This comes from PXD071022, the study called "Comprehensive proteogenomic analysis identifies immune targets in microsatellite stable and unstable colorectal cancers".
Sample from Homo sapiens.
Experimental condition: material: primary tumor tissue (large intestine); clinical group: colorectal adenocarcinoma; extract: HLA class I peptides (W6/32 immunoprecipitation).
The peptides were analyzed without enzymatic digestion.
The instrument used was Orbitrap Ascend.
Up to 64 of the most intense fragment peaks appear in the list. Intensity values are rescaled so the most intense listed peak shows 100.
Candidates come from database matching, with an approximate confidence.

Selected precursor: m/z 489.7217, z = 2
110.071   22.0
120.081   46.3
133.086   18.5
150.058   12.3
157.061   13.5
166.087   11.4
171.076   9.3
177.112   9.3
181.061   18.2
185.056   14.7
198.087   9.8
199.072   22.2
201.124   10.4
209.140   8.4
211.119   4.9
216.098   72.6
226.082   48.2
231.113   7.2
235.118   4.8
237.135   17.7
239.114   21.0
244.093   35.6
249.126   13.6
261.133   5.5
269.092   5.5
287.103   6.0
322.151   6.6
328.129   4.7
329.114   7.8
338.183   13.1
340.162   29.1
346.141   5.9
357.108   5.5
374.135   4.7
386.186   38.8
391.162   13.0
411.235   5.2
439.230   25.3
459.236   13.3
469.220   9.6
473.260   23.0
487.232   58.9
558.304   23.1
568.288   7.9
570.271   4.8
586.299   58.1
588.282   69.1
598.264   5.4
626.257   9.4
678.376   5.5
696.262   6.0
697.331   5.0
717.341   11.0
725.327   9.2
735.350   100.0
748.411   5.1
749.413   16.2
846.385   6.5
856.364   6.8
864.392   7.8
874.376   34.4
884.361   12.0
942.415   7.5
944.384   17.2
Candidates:
#1 NEFTTHVM (0.99)
Elemental formula: C42H63N11O14S
Monoisotopic mass: 977.4277 Da
Intensity explained: 61%
Backbone bonds with an ion: 7 of 7
Interpreted peaks:
| m/z | ion |
|---|---|
| 110.071 | imm. H |
| 120.081 | imm. F |
| 150.058 | y1 |
| 209.140 | internal-HV-CO |
| 211.119 | internal-TH-CO |
| 216.098 | a2 |
| 226.082 | b2-H2O |
| 235.118 | y4-H2O^2+ |
| 237.135 | internal-HV |
| 239.114 | internal-TH |
| 244.093 | b2 |
| 249.126 | y2 |
| 322.151 | internal-TTH-H2O |
| 338.183 | internal-THV |
| 340.162 | internal-TTH |
| 374.135 | b3-NH3 |
| 386.186 | y3 |
| 391.162 | b3 |
| 439.230 | internal-TTHV |
| 469.220 | y4-H2O |
| 487.232 | y4 |
| 570.271 | y5-H2O |
| 588.282 | y5 |
| 717.341 | y6-H2O |
| 735.350 | y6 |
| 846.385 | y7-H2O |
| 864.392 | y7 |